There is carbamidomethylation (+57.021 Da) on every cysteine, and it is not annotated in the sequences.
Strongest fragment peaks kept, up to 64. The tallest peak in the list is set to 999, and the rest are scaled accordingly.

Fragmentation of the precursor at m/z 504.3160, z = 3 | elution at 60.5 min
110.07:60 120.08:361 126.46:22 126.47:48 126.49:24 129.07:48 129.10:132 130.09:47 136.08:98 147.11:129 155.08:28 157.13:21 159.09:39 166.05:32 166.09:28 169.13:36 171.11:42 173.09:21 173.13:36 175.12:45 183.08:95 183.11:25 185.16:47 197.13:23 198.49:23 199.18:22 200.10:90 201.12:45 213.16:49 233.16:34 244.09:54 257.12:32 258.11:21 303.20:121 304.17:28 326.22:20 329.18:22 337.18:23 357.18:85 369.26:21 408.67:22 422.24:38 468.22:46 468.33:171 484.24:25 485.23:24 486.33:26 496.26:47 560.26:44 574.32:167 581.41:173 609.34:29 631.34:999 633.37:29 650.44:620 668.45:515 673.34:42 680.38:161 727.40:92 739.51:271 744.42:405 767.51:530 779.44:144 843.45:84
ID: RVIVLSVLGAAEGVK
How sure: high
PTMs: none
Elemental formula: C68H123N19O19
Share of listed intensity explained: 76%
Bonds covered: 9 of 14
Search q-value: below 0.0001
Protein match: uracil phosphoribosyltransferase (SMACR_00078, A0A8S8ZHV5)
Protein's organism: Sordaria macrospora
Neutral mass: 1509.926 Da
Residues the ladder does not order: R1-I3, A10-E12, G13-V14
Marked peaks:
147.11	y_1
303.20	y_3
574.32	y_6
631.34	y_7
744.42	y_8
369.26	b_3
468.33	b_4
581.41	b_5
668.45	b_6
767.51	b_7
129.10	y_1-H2O
130.09	y_1-NH3
727.40	y_8-NH3
120.08	b_2-NH3++
650.44	b_6-H2O
739.51	a_7
129.07	int GA
171.11	int LG
173.13	int LS-CO
183.11	int LS-H2O
185.16	int VI-CO
200.10	int GAA
201.12	int LS
213.16	int VI
258.11	int AEG
357.18	int AEGV

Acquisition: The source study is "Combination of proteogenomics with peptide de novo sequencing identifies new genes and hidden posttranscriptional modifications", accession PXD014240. The origin of the sample is Sordaria macrospora. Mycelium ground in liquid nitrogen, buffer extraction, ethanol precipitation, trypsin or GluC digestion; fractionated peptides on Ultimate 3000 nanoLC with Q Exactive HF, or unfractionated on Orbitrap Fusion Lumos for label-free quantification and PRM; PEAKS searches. The sample: strain: R19027 (wild type); genotype: wild type; genome: PRJNA391581; material: mycelium; time: 7 days; medium: BMM liquid medium; method: trypsin digestion, pH 8. Protein digestion was performed with trypsin.